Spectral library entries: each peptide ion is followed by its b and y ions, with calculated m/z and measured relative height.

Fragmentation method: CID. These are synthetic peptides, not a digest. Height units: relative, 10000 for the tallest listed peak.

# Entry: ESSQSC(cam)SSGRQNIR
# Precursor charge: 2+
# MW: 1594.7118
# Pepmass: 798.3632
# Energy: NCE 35
  Peak m/z       Int.      label
================================
   733.842      10000     y13 2+
   743.427       1954         y6
   459.249       1527      y8 2+
  1066.422       1225        b10
  1421.607        936        b13
   402.246        856         y3
   530.305        811         y4
   711.307        801     b13 2+
   917.491        502         y8
  1308.523        496        b12
  1164.554        472        y10
  1194.480        373        b11
   654.765        298     b12 2+
   853.299        235         b8
   288.203        216         y2

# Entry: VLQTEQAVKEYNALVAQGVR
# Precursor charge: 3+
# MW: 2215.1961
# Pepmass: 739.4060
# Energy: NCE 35
  Peak m/z       Int.      label
================================
   794.422      10000     b14 2+
   843.957       8638     b15 2+
   530.305       7407         y5
   629.373       6392         y6
   702.362       4497     b12 2+
   943.505       4146     b17 2+
   459.267       2683         y4
   331.209       2537         y3
   927.537       2112         y9
   972.015       1981     b18 2+
   869.473       1769         b8
   823.455       1664     y15 2+
   674.373       1620     y12 2+
   938.500       1490     y17 2+
   813.494       1484         y8
   645.340       1172     b11 2+
   723.907       1106     y13 2+
  1002.529       1084     y18 2+
   563.809       1010     b10 2+
  1126.610        994        b10
   699.367        834         b6
   770.404        829         b7
   274.187        812         y2
   610.325        711     y11 2+
   571.309        458         b5
   887.976        454     y16 2+
   442.266        452         b4
   407.251        437      y8 2+
   759.425        394     y14 2+
   371.732        374      y7 2+
   341.218        352         b3
  1474.754        301        b13
  1090.600        274        y10
  1289.674        258        b11
  1219.643        249        y11
   499.287        236      b9 2+
   997.568        219         b9
   742.457        177         y7
  1587.838        142        b14
   213.160        132         b2
  1347.738         89        y12
  1403.717         66        b12
   315.190         65      y6 2+
   265.656         25      y5 2+
  1686.906         16        b15
  1645.902         16        y15

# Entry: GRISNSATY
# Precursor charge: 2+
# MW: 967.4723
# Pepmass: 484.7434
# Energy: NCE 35
  Peak m/z       Int.      label
================================
   787.406      10000         b8
   686.358       7559         b7
   283.129       5513         y2
   182.081       4634         y1
   394.206       3010      b8 2+
   528.289        825         b5
   615.321        651         b6
   441.198        510         y4
   354.166        359         y3
   755.357        322         y7
   414.246        232         b4
   343.683        207      b7 2+
   642.273        188         y6
   214.130        184         b2
   456.233        174      y8 2+
   555.241        159         y5
   327.214        138         b3
   308.164         15      b6 2+